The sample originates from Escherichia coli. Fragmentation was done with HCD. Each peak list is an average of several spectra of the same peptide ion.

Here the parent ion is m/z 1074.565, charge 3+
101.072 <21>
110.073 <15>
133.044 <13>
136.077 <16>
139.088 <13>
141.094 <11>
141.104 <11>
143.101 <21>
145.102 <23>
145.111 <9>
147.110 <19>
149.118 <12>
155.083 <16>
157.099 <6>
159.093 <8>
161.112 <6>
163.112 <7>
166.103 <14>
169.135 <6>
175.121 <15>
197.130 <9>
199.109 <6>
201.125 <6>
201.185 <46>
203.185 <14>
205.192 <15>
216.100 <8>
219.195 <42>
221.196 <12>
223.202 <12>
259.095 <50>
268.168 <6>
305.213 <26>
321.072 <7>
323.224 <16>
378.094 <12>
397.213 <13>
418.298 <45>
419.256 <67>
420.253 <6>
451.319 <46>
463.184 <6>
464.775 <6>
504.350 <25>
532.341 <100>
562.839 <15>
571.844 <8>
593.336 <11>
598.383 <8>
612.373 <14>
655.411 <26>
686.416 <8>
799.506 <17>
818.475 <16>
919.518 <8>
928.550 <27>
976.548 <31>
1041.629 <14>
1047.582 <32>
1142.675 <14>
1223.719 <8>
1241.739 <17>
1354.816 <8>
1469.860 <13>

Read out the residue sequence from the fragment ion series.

The neutral mass calculated from the precursor m/z 1074.565 and charge 3+ is 3220.673 Da.

Reading from the C-terminal end, the y series starts at water plus a proton (19.018):
y1 451.319: +432.301 = K(+304.21)
y2 598.383: +147.064 = F
y3 655.411: +57.028 = G
y4 818.475: +163.064 = Y
y5 919.518: +101.043 = T
y6 976.548: +57.030 = G
y7 1047.582: +71.034 = A
From: last y ion; to: whole peptide (MH+); difference: 2174.10 = a stretch that the mass alone does not identify

b-ion ladder, read starting at the N-terminus, from a single proton (1.007):
b1 419.256: +418.249 = N with the terminal +304.21
b2 532.341: +113.085 = L/I
b4 686.416: +154.075 = tentatively G + P, order unknown
b5 799.506: +113.090 = L/I
b6 928.550: +129.044 = E
b7 1041.629: +113.079 = L/I
b8 1142.675: +101.046 = T
b9 1241.739: +99.064 = V
b10 1354.816: +113.077 = L/I
b11 1469.860: +115.044 = D

b 1469.860 plus y 1047.582 differs from the neutral mass plus two protons by 705.25 = a stretch that the mass alone does not identify

Sequence with mass gaps: (+304.21)-NL[gap 154.075]LELTVLD[gap 705.25]AGTYGFK(+304.21). Leu and Ile weigh the same, so both are written L.

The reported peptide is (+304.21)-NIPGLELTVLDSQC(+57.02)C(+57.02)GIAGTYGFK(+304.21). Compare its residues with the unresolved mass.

154.075: PG, 154.074 by calculation
705.25: SQC(+57.02)C(+57.02)GI, 705.257 by calculation
Whole peptide: calculated 3220.672 Da, measured 3220.673.

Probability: 99%
Labelled peaks: 101.07 [Imm-Q]; 133.04 [Imm-C(cam)]; 136.08 [Imm-Y]; 155.08 [internal-PG]; 201.13 [internal-TV]; 216.10 [internal-SQ]; 268.17 [internal-IPG]; 305.21 [whole tag]; 321.07 [internal-C(+57.02)C(+57.02)]; 378.09 [internal-C(+57.02)C(+57.02)G]; 397.21 [internal-PGLE]; 419.26 [b1]; 420.25 [b1 13C]; 451.32 [y1]; 504.35 [a2]; 532.34 [b2]; 598.38 [y2]; 612.37 [b3-NH3]; 655.41 [y3]; 686.42 [b4]; 799.51 [b5]; 818.48 [y4]; 919.52 [y5]; 928.55 [b6]; 976.55 [y6]; 1041.63 [b7]; 1047.58 [y7]; 1142.68 [b8]; 1223.72 [b9-H2O]; 1241.74 [b9]; 1354.82 [b10]; 1469.86 [b11]